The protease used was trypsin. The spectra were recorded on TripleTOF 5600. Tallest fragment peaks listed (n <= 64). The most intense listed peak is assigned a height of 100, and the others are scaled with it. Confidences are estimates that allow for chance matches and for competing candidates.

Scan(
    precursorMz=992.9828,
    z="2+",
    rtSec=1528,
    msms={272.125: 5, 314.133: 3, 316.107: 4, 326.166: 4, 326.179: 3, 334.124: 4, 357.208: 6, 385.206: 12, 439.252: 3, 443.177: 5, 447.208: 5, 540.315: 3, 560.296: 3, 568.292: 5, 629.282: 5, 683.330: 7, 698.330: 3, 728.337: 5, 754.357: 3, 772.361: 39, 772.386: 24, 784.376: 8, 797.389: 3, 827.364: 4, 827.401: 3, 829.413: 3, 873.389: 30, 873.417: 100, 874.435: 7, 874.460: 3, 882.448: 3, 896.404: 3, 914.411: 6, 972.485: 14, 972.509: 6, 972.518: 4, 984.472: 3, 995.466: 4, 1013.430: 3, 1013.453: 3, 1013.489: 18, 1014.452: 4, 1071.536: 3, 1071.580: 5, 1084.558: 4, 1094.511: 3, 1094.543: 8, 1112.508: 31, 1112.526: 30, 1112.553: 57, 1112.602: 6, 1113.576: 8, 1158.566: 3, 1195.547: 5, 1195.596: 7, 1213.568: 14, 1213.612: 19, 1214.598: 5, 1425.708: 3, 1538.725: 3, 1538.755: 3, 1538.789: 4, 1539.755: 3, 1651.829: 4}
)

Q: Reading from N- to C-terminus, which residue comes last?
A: Alanine, A.

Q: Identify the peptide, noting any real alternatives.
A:
  VDGIPDTESVVTPDLLEDA	0.99

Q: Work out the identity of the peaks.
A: y3+ = 334.124, y4+ = 447.208, y5+ = 560.296, y7+ = 772.361, y8+ = 873.417, y9+ = 972.485, y10+ = 1071.536, y11+ = 1158.566, b3+ = 272.125, b4+ = 385.206, b7+ = 698.330, b8+ = 827.364, b9+ = 914.411, b10+ = 1013.489, b11+ = 1112.553, b12+ = 1213.612, b14+ = 1425.708, b15+ = 1538.755, b16+ = 1651.829, y3-H2O+ = 316.107, y7-H2O+ = 754.357, b9-H2O+ = 896.404, b10-H2O+ = 995.466, b11-H2O+ = 1094.543, b12-H2O+ = 1195.596, a4+ = 357.208, a11+ = 1084.558, precursor-NH3++ = 984.472, int. PDT = 314.133, int. IPD = 326.166, int. PDLL = 439.252, int. PDTE = 443.177, int. PDLLE = 568.292, int. PDTESV = 629.282, int. PDLLED = 683.330, y8+ isotope = 874.435, b12+ isotope = 1214.598, b15+ isotope = 1539.755

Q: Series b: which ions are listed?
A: b3, b4, b7, b8, b9, b10, b11, b12, b14, b15 and b16.